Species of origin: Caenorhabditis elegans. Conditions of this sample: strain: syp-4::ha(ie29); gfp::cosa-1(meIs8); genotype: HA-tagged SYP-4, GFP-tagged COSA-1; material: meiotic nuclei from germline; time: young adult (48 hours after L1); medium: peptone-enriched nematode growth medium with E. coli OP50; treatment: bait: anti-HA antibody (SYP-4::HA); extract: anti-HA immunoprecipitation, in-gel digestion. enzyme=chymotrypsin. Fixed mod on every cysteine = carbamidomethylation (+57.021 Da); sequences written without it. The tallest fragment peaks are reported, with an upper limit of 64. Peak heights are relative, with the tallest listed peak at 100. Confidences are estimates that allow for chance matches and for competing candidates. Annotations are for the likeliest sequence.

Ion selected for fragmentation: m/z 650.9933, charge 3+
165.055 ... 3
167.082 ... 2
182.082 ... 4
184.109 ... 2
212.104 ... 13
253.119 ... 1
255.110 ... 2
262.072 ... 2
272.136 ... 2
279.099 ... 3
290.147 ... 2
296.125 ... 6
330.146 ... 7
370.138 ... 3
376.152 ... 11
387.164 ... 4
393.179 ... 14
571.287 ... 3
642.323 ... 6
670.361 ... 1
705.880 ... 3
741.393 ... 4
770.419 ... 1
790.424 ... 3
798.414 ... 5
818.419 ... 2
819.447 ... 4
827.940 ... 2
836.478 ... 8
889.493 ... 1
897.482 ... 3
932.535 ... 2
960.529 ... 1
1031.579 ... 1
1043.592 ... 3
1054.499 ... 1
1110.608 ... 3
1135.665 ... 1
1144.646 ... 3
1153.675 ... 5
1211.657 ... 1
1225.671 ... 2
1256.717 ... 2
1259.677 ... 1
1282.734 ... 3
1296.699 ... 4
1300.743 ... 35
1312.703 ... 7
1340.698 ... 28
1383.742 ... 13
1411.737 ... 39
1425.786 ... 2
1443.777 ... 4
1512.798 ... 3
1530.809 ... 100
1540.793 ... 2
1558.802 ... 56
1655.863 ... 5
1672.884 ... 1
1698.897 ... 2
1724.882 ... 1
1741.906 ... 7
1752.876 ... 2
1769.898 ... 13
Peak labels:
| m/z | ion |
|---|---|
| 182.082 | y1 |
| 296.125 | y2 |
| 393.179 | y3 |
| 1054.499 | y9 |
| 272.136 | b2 |
| 387.164 | b3 |
| 571.287 | b5 |
| 642.323 | b6 |
| 741.393 | b7 |
| 798.414 | b8 |
| 897.482 | b9 |
| 1110.608 | b11 |
| 1211.657 | b12 |
| 1340.698 | b13 |
| 1411.737 | b14 |
| 1558.802 | b15 |
| 1655.863 | b16 |
| 1769.898 | b17 |
| 279.099 | y2-NH3 |
| 376.152 | y3-NH3 |
| 255.110 | b2-NH3 |
| 370.138 | b3-NH3 |
| 1540.793 | b15-H2O |
| 1752.876 | b17-NH3 |
| 770.419 | a8 |
| 1312.703 | a13 |
| 1383.742 | a14 |
| 1530.809 | a15 |
| 1741.906 | a17 |
| 184.109 | PN-CO internal |
| 212.104 | PN internal |
Leading candidate: DRDLAAVGVGRTEAFPNY
ID confidence: very high
Formula: C85H131N25O28
Calculated monoisotopic mass: 1949.9595 Da
Error: -0.8 ppm
Cleavages seen: 14 of 17
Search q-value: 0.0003
Protein match: Cytochrome b-c1 complex subunit 1, mitochondrial (ucr-1, P98080)
Precursor neutral mass: 1949.958 Da